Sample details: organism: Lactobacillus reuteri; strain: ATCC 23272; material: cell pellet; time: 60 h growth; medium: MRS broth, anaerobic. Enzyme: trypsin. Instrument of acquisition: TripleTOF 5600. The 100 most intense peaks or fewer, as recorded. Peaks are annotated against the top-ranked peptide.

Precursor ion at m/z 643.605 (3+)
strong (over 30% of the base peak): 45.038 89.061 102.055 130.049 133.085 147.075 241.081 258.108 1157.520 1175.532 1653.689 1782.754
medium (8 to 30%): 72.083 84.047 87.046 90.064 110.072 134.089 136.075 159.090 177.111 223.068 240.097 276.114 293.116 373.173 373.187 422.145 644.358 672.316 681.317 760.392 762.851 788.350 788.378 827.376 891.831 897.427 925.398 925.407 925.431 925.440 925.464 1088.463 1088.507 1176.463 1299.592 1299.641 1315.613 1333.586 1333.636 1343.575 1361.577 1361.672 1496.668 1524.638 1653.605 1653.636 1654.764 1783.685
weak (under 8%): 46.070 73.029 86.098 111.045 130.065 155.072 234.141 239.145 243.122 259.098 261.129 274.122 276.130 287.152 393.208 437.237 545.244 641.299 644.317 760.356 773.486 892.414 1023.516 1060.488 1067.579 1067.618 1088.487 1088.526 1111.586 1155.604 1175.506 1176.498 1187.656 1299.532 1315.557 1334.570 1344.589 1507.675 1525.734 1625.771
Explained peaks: 84.047 immonium E-18, 102.055 immonium E, 110.072 immonium H, 130.049 y1-17, 136.075 immonium Y, 147.075 y1, 159.090 immonium W, 258.108 y2-18, 259.098 y2-17, 276.114 y2, 373.187 b3, 641.299 b6, 672.316 b11-18^2, 681.317 b11^2, 762.851 b12^2, 788.378 b7, 827.376 b13^2, 897.427 a8, 925.431 b8, 1060.488 a9, 1088.487 b9, 1157.520 b10-18, 1175.532 b10, 1343.575 b11-18, 1344.589 b11-18 isotope, 1361.577 b11, 1496.668 a12, 1507.675 b12-17, 1524.638 b12, 1653.689 b13, 1782.754 b14
Peptide candidates:
* TDRPGNFHYSWYEEQ (confidence 0.99)
Molecular formula: C87H113N23O28
Theoretical neutral mass: 1927.8125 Da
Backbone bonds with an ion: 10 of 14
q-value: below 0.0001
Organism: Limosilactobacillus reuteri
Observed mass: 1927.793 Da
Stretches of unproven order: T1-R3, P4-N6